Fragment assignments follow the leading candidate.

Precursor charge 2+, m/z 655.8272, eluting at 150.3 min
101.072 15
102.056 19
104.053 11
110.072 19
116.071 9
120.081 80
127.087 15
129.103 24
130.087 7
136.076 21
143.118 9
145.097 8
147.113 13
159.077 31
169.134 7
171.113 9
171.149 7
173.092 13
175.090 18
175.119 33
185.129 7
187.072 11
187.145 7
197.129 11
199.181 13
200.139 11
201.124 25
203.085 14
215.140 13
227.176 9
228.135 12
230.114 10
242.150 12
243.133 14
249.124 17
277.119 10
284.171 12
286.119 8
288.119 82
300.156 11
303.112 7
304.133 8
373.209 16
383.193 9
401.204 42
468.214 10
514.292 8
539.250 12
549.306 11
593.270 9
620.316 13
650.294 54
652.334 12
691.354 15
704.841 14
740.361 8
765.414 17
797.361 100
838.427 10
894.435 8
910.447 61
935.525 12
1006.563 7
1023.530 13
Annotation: 175.12 y1, 593.27 y5, 650.29 y6, 797.36 y7, 910.45 y8, 1023.53 y9, 159.08 b2, 288.12 b3, 401.20 b4, 514.29 b5, 383.19 b4-H2O, 373.21 a4, 187.07 internal-GE, 199.18 internal-II-CO, 215.14 internal-EI-CO, 227.18 internal-II, 243.13 internal-EI, 300.16 internal-GEI, 102.06 Imm-E, 104.05 Imm-M, 120.08 Imm-F
Assignment: TGEIIFGGETMR
How sure: 99%
Elemental formula: C56H91N15O19S | Error: +4.7 ppm | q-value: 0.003 | Neutral mass: 1309.640 Da | Specificity: one end was not made by the enzyme

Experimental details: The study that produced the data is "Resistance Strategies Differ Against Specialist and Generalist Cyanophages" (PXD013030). Experimental condition: organism: Synechococcus; treatment: cyanophage infection. Digestion: trypsin. Peptides were fragmented with HCD and the spectra were recorded on Q Exactive.